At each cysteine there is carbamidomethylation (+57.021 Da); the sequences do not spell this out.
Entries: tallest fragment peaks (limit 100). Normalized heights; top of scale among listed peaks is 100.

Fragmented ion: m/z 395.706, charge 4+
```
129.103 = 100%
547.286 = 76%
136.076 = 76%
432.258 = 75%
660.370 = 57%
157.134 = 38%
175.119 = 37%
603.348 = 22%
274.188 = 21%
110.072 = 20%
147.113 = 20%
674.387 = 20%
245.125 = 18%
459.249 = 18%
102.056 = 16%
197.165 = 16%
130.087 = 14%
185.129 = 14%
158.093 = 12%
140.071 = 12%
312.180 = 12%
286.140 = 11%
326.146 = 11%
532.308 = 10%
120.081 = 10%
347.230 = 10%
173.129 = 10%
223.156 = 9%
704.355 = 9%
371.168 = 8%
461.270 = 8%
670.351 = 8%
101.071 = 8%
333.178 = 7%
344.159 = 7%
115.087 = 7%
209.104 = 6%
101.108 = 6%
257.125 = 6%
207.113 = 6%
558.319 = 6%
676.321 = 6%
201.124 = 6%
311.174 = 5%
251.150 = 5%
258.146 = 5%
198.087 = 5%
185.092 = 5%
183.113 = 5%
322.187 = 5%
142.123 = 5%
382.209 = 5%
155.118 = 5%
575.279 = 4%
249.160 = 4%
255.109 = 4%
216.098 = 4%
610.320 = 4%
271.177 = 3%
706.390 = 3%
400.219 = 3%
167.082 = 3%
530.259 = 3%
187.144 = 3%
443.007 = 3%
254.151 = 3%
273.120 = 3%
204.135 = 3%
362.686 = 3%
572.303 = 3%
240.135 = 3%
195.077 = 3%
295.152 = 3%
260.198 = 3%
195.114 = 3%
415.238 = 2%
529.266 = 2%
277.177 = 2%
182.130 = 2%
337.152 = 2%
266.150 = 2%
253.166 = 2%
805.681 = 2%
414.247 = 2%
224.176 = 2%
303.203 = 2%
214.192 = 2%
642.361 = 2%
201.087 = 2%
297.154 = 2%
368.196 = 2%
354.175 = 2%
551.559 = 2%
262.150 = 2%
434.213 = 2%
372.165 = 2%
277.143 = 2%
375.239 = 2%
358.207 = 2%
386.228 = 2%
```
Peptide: KAAEEALYNEKGEK, probability 99%
Backbone bonds with an ion: 8 of 13; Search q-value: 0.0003; Neutral mass: 1578.795 Da
Matched peaks: 101.11 (a1); 102.06 (imm. E); 129.10 (y1-H2O); 130.09 (y1-NH3); 136.08 (imm. Y); 147.11 (y1); 182.13 (b2-H2O); 183.11 (b2-NH3); 253.17 (b3-H2O); 254.15 (b3-NH3); 258.15 (y2-H2O); 271.18 (b3); 333.18 (y3); 382.21 (b4-H2O); 400.22 (b4); 434.21 (y7 2+); 461.27 (y4); 529.27 (b5); 572.30 (y5-H2O); 704.36 (y6)

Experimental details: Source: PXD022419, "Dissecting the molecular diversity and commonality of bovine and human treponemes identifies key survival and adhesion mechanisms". Sample conditions: material: cell pellet. Digestion: trypsin. The measurements were made on Q Exactive.